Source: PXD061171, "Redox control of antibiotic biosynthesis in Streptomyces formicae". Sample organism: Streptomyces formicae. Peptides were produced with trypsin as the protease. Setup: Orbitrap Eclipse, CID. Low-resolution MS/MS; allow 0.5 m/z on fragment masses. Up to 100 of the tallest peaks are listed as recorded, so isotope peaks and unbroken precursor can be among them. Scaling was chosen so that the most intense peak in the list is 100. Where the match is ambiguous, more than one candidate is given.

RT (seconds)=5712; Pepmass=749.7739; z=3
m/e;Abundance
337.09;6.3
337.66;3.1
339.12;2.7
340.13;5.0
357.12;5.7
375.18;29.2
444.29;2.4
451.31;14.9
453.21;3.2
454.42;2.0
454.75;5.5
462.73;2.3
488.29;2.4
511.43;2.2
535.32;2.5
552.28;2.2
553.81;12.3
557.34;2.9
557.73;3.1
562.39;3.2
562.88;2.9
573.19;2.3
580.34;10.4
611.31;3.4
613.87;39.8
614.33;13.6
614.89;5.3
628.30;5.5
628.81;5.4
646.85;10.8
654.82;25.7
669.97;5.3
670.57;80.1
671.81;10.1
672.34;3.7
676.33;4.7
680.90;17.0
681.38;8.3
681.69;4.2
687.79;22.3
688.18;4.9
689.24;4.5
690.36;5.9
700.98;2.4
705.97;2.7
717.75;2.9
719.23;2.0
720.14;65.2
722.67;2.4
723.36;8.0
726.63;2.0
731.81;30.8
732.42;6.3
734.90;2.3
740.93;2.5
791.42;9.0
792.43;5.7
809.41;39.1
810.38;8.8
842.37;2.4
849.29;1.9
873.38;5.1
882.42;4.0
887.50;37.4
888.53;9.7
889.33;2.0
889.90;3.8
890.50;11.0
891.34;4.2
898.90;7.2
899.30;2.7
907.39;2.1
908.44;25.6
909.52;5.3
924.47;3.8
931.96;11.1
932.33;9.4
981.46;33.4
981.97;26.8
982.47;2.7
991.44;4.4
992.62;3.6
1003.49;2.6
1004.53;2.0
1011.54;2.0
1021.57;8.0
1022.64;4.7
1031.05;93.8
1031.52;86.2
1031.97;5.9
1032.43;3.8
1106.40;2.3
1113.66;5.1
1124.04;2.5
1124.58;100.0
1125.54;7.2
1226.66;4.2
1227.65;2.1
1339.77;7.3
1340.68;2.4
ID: [TMTpro]-LLDLGAPEIIVN[Deamidated]NEK[TMTpro]
Reliability: 60%
Competing matches: [TMTpro]-LLDLGAPEIIVNN[Deamidated]EK[TMTpro] - 35%
The site of the modification is ambiguous.
Organism: Streptomyces formicae
Assigned peaks (top candidate): 451.31 (y(1) +K[TMTpro]) | 580.34 (y(2) +E) | 809.41 (y(4) +N[Deamidated]N) | 908.44 (y(5) +V) | 1021.57 (y(6) +I) | 680.90 (y(9)(2+) +PEI) | 887.50 (b(6)) | 1113.66 (b(8) +PE) | 557.34 (b(8)(2+)) | 1226.66 (b(9) +I) | 613.87 (b(9)(2+)) | 1339.77 (b(10) +I) | 670.57 (b(10)(2+)) | 720.14 (b(11)(2+) +V) | 676.33 (y(3)-18) | 791.42 (y(4)-18) | 810.38 (y(4) isotope) | 888.53 (b(6) isotope) | 909.52 (y(5) isotope) | 1022.64 (y(6) isotope) | 1227.65 (b(9) isotope) | 1340.68 (b(10) isotope)